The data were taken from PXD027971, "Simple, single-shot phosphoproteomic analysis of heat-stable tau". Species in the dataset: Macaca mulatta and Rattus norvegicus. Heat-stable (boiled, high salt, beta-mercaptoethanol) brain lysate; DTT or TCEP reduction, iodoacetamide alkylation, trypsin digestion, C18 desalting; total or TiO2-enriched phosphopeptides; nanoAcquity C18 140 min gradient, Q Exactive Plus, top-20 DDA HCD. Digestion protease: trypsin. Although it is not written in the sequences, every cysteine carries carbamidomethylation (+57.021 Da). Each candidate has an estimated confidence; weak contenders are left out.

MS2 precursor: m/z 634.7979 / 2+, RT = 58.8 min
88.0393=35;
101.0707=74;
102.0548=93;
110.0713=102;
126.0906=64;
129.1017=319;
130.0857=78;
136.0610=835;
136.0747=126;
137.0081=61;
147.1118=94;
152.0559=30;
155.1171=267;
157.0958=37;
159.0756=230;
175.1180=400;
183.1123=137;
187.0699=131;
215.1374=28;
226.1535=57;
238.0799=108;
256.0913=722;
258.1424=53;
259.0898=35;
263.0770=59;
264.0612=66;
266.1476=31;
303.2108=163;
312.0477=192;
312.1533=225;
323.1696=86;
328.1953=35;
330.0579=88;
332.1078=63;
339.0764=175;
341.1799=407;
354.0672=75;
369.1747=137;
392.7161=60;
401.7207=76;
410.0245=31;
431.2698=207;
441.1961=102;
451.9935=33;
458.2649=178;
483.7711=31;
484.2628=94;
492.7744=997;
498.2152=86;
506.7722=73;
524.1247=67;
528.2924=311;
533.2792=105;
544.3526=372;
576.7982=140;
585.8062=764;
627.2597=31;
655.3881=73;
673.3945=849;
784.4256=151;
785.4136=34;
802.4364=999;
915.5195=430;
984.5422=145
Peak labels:
ion	m/z
y1	175.1180
y2	303.2108
y3	431.2698
y4	544.3526
y5	673.3945
y6	802.4364
y6++	401.7207
y7	915.5195
y7++	458.2649
b2	187.0699
b3	354.0672
y5-H2O	655.3881
y5-H2O++	328.1953
y6-H2O	784.4256
y6-NH3	785.4136
y6-H2O++	392.7161
y8-H3PO4	984.5422
y8-H3PO4++	492.7744
y9-H3PO4++	528.2924
b3-H3PO4	256.0913
b4-H3PO4	369.1747
b5-H3PO4	498.2152
b6-H3PO4	627.2597
a1	88.0393
a2	159.0756
p-H3PO4++	585.8062
int(EE)	259.0898
imm(Q)	101.0707
imm(E)	102.0548
Candidates:
  DAS[+79.9663]LEELQKR 99%
Mods: phosphorylation on S3; Molecular formula: C49H86N15O22P; Theoretical neutral mass: 1267.5809 Da; Bond coverage: 8 of 9; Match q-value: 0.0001; From protein: Stathmin-3 (Stmn3, Q9JHU6); Protein positions: 79-88